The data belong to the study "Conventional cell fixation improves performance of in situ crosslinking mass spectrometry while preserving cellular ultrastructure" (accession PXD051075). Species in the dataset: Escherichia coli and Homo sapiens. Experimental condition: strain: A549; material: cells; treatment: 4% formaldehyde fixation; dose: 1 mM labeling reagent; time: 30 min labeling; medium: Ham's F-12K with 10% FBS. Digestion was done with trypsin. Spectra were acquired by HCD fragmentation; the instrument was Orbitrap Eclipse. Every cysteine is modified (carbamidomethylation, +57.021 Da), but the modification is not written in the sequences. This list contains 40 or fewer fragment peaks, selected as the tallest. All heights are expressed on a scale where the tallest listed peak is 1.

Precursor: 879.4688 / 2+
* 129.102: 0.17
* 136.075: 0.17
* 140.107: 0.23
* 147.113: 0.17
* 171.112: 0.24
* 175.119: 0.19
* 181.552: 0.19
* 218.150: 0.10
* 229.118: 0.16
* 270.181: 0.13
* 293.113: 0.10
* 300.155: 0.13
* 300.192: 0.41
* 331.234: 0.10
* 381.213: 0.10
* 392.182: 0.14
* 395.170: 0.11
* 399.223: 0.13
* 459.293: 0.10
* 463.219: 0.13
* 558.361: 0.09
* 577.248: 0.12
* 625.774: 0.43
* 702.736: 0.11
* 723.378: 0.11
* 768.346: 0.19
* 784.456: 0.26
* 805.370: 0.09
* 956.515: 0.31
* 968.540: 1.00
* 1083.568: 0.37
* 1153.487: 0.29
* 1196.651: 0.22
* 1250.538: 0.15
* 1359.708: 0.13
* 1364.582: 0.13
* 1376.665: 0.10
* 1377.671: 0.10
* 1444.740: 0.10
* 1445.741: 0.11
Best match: VAVEYLDPSPEVQK[Propionyl]K
Confidence: 0.90
Also possible: none
PTMs: propionylation on K14 | Formula: C80H128N18O26 | Theoretical neutral mass: 1756.9247 Da | Mass error: -0.9 ppm | Share of listed intensity explained: 53% | Bonds covered: 11 of 14 | Protein match: Mitotic checkpoint protein BUB3 (BUB3, O43684) | Protein positions: 203-217 | Organism: Homo sapiens | Neutral mass: 1756.923 Da
Marked peaks: y1-H2O = 129.102, immonium Y = 136.075, y1 = 147.113, b2 = 171.112, internal VE = 229.118, b3 = 270.181, internal EY = 293.113, internal AVE = 300.155, y2 = 331.234, b4-H2O = 381.213, internal VEY = 392.182, b4 = 399.223, y3 = 459.293, internal AVEY = 463.219, y4 = 558.361, y6 = 784.456, y8 = 968.540, y9 = 1083.568, y10 = 1196.651, y11 = 1359.708